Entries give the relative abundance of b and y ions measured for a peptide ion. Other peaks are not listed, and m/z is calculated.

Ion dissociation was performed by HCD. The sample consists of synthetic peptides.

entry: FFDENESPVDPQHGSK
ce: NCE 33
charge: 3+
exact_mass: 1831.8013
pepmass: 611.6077
  Peak m/z  abundance annotation
================================
   147.113         16         y1
   234.145          3         y2
   291.166         16         y3
   295.144         16         b2
   327.172         20       y6^2
   384.685          4       y7^2
   410.171         10         b3
   428.225         24         y4
   434.220          2       y8^2
   482.746         29       y9^2
   526.262         24      y10^2
   556.284          4         y5
   590.783          2      y11^2
   647.805          6      y12^2
   653.337        100         y6
   712.326          3      y13^2
   768.363         31         y7
   769.840         11      y14^2
   782.299          5         b6
   843.374          5      y15^2
   867.432          9         y8
   869.331          4         b7
   964.485         50         y9
  1051.517         28        y10
  1180.559          3        y11
  1294.602          1        y12

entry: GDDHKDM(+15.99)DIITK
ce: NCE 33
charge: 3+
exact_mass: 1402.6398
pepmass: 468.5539
  Peak m/z  abundance annotation
================================
   147.113         87         y1
   173.056         32         b2
   248.160         98         y2
   288.083          5         b3
   334.635         10       b6^2
   361.245         47         y3
   408.153          9       b7^2
   425.142         13         b4
   465.667        100       b8^2
   474.329         26         y4
   522.209         74       b9^2
   553.237         11         b5
   558.790         27       y9^2
   578.751         11      b10^2
   589.356         20         y5
   616.303         18      y10^2
   668.263         10         b6
   673.816          2      y11^2
   736.391          2         y6
   815.299          5         b7
   851.418          9         y7
   930.326         28         b8
  1043.410         23         b9

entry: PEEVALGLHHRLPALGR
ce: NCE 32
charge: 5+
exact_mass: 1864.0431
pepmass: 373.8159
  Peak m/z  abundance annotation
================================
   175.119         14         y1
   227.103         57         b2
   232.140          8         y2
   257.161          8       y5^2
   307.191          2       y8^3
   345.224         12         y3
   352.877         52       y9^3
   356.145         72         b3
   390.572          3      y10^3
   391.753         18       y7^2
   409.579         33      y11^3
   416.262         11         y4
   447.274         21      y12^3
   455.214         35         b4
   460.283        100       y8^2
   470.953          2      y13^3
   513.314         44         y5
   526.251          5         b5
   528.812         55       y9^2
   585.354          8      y10^2
   613.865         57      y11^2
   626.398         17         y6
   670.407          4      y12^2
   782.500          1         y7

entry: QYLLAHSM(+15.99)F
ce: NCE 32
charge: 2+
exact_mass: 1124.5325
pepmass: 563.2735
  Peak m/z  abundance annotation
================================
   166.086         50         y1
   292.129         32         b2
   313.122         20         y2
   363.700          4       b6^2
   400.154         33         y3
   405.213         18         b3
   417.713          4       y7^2
   480.734         15       b8^2
   537.213         62         y4
   608.250         99         y5
   721.334        100         y6
   834.418         71         y7
   997.481         12         y8

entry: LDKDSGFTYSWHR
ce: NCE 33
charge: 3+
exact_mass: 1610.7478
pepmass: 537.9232
  Peak m/z  abundance annotation
================================
   175.119         39         y1
   229.118         14         b2
   293.148         14       y4^2
   312.178         22         y2
   374.680         10       y5^2
   425.204          4       y6^2
   498.257         33         y3
   585.289        100         y4
   616.294          6         b6
   692.326         23      y11^2
   748.353         67         y5
   749.839         13      y12^2
   763.362         12         b7
   849.400         32         y6
   864.410         14         b8
  1140.522          4         y9